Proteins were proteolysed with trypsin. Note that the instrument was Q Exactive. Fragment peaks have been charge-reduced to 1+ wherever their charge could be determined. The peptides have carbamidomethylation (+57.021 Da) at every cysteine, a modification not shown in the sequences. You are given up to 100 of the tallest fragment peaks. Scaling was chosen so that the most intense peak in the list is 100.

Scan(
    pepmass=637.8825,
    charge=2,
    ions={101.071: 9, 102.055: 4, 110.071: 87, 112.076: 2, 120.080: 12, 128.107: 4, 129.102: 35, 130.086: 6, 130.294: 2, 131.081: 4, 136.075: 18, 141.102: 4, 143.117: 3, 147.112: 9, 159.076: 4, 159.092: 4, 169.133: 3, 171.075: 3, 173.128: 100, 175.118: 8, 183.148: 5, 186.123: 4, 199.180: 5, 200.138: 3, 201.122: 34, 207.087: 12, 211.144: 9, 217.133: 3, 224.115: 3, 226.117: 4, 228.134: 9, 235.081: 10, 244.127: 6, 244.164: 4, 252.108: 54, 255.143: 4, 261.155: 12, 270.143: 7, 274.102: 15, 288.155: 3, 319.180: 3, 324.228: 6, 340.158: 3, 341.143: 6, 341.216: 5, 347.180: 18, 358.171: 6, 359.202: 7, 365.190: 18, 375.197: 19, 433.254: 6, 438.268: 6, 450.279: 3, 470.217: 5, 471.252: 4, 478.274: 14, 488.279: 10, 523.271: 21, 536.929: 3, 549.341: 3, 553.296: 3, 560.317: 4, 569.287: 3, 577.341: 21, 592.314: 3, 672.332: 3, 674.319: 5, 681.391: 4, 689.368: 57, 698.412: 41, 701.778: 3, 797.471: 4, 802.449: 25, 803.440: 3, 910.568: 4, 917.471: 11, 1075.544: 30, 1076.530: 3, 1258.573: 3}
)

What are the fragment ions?
110.071	imm(H)
129.102	y1-H2O
130.086	y1-NH3
147.112	y1
224.115	a2
235.081	b2-NH3
244.127	y2-NH3
252.108	b2
261.155	y2
324.228	int PIL
341.216	int NLL
347.180	b3-H2O
358.171	y3-NH3
365.190	b3
375.197	y3
438.268	int PILN
450.279	a4
471.252	y4-NH3
478.274	b4
488.279	y4
560.317	b5-NH3
577.341	b5
681.391	y6-NH3
698.412	y6
910.568	y8

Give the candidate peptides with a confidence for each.
#1 HNLLVPILNNK - confident, 99%

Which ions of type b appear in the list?
b2, b3, b4 and b5.